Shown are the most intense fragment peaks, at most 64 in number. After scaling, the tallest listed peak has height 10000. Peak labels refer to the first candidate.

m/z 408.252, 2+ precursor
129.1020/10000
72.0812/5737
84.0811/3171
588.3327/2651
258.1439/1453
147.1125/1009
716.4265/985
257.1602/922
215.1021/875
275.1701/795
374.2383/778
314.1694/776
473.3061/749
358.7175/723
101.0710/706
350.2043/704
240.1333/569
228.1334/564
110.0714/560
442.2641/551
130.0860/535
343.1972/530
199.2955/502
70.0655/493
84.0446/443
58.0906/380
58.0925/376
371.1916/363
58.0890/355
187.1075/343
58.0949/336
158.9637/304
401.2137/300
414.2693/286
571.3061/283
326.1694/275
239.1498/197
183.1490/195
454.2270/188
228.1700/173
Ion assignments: 147.1125 y_1 +K, 275.1701 y_2 +Q, 374.2383 y_3 +V, 473.3061 y_4 +V, 588.3327 y_5 +D, 716.4265 y_6 +K, 358.7175 y_6²⁺, 228.1700 b_2 +VK, 343.1972 b_3 +D, 442.2641 b_4 +V, 129.1020 y_1-H2O, 130.0860 y_1-NH3, 257.1602 y_2-H2O, 258.1439 y_2-NH3, 571.3061 y_5-NH3, 350.2043 y_6-NH3²⁺, 326.1694 b_3-NH3, 414.2693 a_4, 187.1075 DV-CO internal, 215.1021 DV internal, 228.1334 VQ internal, 314.1694 DVV internal, 72.0812 imm. V, 84.0446 imm. Q-NH3, 84.0811 imm. K-NH3, 101.0710 imm. Q
Sequences that fit: {"VKDVVQK": 0.99}
Explained intensity: 88%
Cleavages seen: 6 of 6
Protein match: Leukocyte antigen CD37 (CD37, Q2KHY8)
Protein's organism: Bos taurus
Neutral mass: 814.489 Da
Stretches of unproven order: none

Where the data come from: Species sampled: Bos taurus. The study asks how infection with the parasite Theileria annulata changes the protein cargo of extracellular vesicles released by host cells. EV were isolated from a bovine lymphosarcoma cell line (BL20) and the same line infected in vitro with T. annulata (TBL20), with six biological replicates each, and compared by label-free proteomics. Conditions of this sample: strain: TBL20 (BL20 infected with Theileria annulata Hissar); material: extracellular vesicles from culture supernatant; treatment: Theileria annulata infection; time: 12 hours conditioning; medium: RPMI with 20% EV-depleted fetal calf serum; extract: ultracentrifugation EV pellet, tryptic digest. Cleaved with trypsin. Run on Q Exactive.